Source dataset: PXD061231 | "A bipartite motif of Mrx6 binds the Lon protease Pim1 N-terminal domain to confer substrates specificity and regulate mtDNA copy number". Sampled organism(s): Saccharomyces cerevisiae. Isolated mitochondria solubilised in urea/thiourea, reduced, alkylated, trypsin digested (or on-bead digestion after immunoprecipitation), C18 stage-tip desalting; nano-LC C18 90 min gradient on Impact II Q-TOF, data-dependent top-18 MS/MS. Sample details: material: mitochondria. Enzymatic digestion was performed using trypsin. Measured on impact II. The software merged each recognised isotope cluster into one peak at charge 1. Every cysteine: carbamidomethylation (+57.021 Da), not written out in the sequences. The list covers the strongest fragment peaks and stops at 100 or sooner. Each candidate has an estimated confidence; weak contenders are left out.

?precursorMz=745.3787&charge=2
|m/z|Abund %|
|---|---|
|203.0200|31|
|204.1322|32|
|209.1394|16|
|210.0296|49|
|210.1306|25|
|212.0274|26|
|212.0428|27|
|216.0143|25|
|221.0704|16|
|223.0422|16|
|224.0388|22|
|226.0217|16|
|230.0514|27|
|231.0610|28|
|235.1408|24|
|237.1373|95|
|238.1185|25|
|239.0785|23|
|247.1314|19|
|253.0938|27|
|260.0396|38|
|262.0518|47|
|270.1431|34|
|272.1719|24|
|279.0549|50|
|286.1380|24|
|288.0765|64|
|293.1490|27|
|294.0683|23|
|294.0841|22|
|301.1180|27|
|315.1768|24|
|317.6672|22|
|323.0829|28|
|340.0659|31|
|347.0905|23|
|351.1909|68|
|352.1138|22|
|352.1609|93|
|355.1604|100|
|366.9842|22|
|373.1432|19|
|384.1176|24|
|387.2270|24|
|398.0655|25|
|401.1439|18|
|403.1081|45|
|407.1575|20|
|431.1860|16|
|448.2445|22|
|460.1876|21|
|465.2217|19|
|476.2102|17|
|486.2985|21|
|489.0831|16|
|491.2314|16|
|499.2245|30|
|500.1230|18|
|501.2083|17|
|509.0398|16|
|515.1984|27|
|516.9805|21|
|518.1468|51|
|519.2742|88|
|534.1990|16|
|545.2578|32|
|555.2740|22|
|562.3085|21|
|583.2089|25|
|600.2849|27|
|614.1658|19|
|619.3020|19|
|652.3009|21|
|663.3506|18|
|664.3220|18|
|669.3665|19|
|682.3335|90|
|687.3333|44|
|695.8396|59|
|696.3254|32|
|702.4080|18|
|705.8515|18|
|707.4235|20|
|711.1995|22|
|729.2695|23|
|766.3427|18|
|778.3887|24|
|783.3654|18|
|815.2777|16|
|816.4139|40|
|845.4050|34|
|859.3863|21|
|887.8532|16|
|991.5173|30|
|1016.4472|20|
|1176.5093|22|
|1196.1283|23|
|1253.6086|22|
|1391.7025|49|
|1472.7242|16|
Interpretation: VHDFTLNTPNFGK
How sure: 98%
Alternatives: none found
Modifications: none; Molecular formula: C68H100N18O20; Calculated mass: 1488.7361 Da; Precursor error: +4.5 ppm; Bonds covered: 8 of 12; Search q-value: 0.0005; Precursor neutral mass: 1488.743 Da; Stretches of unproven order: L6-N7, P9-F11, G12-K13
What each peak is:
- 204.1322: y2
- 562.3085: y5
- 663.3506: y6
- 991.5173: y9
- 1253.6086: y11
- 695.8396: y12^2
- 237.1373: b2
- 352.1609: b3
- 499.2245: b4
- 600.2849: b5
- 687.3333: y12-NH3^2
- 209.1394: a2